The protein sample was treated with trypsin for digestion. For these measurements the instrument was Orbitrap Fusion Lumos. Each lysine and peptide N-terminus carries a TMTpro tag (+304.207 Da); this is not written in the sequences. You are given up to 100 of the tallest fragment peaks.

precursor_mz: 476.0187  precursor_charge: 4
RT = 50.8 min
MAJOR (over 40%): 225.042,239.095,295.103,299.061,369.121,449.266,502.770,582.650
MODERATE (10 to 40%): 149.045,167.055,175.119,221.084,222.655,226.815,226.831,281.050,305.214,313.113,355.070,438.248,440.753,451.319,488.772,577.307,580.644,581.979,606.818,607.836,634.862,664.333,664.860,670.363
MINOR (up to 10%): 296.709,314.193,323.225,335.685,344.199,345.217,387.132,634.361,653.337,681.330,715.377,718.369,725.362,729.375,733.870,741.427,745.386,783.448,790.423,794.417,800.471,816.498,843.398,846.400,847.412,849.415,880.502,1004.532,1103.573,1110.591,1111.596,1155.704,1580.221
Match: LRDGEEPLNELRR [99%]
Error: +0.3 ppm; Intensity explained: 28%; Bonds covered: 9 of 12; Measured neutral mass: 1900.046 Da; Order not shown by the fragments: L1-R2, G4-E5, L11-R12
Matched peaks:
175.12	y1
222.66	y3^2
305.21	tag ion
314.19	y2-NH3
335.69	y5-NH3^2
344.20	y5^2
345.22	b3^2
438.25	b5^2
440.75	y7-NH3^2
449.27	y7^2
502.77	b6^2
606.82	y10^2
607.84	b8^2
664.33	y11^2
664.86	b9^2
670.36	y5-NH3
729.38	b10^2
733.87	y12-NH3^2
783.45	y6-NH3
800.47	y6
880.50	y7-NH3
1004.53	b6